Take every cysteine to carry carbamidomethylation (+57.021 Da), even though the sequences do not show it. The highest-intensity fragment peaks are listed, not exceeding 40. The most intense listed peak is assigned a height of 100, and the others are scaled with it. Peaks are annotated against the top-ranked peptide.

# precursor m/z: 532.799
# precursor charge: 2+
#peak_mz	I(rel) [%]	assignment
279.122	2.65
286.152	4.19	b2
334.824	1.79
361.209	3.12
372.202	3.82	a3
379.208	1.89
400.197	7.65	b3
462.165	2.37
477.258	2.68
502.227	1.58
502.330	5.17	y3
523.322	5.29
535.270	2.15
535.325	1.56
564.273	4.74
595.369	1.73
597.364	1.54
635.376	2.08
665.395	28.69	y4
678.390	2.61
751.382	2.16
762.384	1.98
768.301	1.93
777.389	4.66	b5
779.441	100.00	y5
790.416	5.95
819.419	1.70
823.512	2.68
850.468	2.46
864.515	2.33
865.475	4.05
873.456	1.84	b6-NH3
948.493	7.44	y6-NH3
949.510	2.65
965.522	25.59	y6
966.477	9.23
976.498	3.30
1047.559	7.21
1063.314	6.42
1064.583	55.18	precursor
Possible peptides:
1. VWNYK(hib)LR (0.90)
Calculated monoisotopic mass: 1063.5815 Da
Intensity explained: 73%
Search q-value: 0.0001
From protein: Coatomer subunit alpha (Copa, Q8CIE6)
Location: 77-83
Measured neutral mass: 1063.583 Da

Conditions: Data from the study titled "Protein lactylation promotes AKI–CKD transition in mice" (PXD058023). Organism: Mus musculus. Sample details: material: kidney. For digestion, trypsin was used. The data come from timsTOF Pro. Fragment m/z values are singly charged equivalents where a charge could be assigned, and as recorded otherwise.